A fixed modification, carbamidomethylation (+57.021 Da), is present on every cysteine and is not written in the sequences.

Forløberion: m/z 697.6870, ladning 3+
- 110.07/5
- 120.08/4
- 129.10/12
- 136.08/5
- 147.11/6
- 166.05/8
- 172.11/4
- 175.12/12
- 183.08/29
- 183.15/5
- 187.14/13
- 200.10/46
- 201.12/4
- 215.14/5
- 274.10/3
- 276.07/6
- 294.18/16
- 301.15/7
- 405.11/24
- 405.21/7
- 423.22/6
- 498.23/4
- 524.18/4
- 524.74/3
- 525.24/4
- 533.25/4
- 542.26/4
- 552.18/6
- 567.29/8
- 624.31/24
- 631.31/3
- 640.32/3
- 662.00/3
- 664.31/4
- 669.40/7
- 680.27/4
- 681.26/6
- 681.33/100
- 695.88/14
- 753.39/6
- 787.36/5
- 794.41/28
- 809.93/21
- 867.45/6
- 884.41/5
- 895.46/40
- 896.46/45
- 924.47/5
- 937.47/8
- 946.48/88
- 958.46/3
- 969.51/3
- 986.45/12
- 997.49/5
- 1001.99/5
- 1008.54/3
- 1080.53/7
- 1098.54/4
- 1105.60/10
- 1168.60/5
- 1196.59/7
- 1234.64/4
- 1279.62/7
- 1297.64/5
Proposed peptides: {"AQTGDLDREPITIGGGTYAR": "99%"}
PTMs: none; Mass error: -0.0 ppm; Explained intensity: 77%; Cleavages seen: 15 of 19; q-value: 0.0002; Order taken from the database: A1-Q2, G16-A19
Annotation: {"175.12": "y1", "567.29": "y5", "624.31": "y6", "681.33": "y7", "794.41": "y8", "895.46": "y9", "1008.54": "y10", "1105.60": "y11", "1234.64": "y12", "695.88": "y13²⁺", "753.39": "y14²⁺", "809.93": "y15²⁺", "867.45": "y16²⁺", "946.48": "y18²⁺", "200.10": "b2", "301.15": "b3", "986.45": "b9", "542.26": "b10²⁺", "1196.59": "b11", "1297.64": "b12", "664.31": "y7-NH3", "937.47": "y18-H2O²⁺", "1001.99": "y19-NH3²⁺", "183.08": "b2-NH3", "533.25": "b10-H2O²⁺", "1279.62": "b12-H2O", "640.32": "b12-H2O²⁺", "172.11": "a2", "958.46": "a9", "1168.60": "a11", "187.14": "internal IT-CO", "215.14": "internal IT", "274.10": "internal TGD", "498.23": "internal DREP", "136.08": "imm(Y)", "896.46": "y9 13C"}

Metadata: Proteins were digested with trypsin. Note that the data were acquired on Orbitrap Exploris 480 with HCD fragmentation.